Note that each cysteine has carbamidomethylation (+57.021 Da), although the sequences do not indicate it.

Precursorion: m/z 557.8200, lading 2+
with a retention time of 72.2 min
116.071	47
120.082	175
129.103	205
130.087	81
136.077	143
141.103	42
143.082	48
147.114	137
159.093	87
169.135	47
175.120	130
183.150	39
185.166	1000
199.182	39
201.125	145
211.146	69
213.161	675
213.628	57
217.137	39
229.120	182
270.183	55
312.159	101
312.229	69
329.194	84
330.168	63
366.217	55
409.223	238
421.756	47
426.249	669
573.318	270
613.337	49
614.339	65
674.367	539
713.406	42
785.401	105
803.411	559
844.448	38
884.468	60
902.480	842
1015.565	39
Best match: VIVETFPPGR
Estimated probability: 0.99
Mods: none; Precursor mass error: +6.5 ppm; Explained intensity: 81%; Protein's organism: Bombyx mori; Observed mass: 1113.625 Da
Assigned peaks:
- 175.120: y1
- 329.194: y3
- 426.249: y4
- 573.318: y5
- 674.367: y6
- 803.411: y7
- 902.480: y8
- 1015.565: y9
- 213.161: b2
- 312.229: b3
- 409.223: y4-NH3
- 785.401: y7-H2O
- 884.468: y8-H2O
- 185.166: a2
- 201.125: internal-VE-CO
- 229.120: internal-VE
- 312.159: internal-VET-H2O
- 330.168: internal-VET
- 120.082: imm. F

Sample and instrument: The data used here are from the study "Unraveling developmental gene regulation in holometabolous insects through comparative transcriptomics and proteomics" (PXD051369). Sample source (organism): Bombyx mori. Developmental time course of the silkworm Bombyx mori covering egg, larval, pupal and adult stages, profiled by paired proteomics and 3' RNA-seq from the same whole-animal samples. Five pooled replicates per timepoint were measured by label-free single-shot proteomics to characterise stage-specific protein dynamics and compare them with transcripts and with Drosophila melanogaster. The sample: material: whole animal; time: egg, freshly laid (white); stage: egg. The peptides result from digestion with trypsin. MS2 spectra: HCD, acquired on Orbitrap Exploris 480.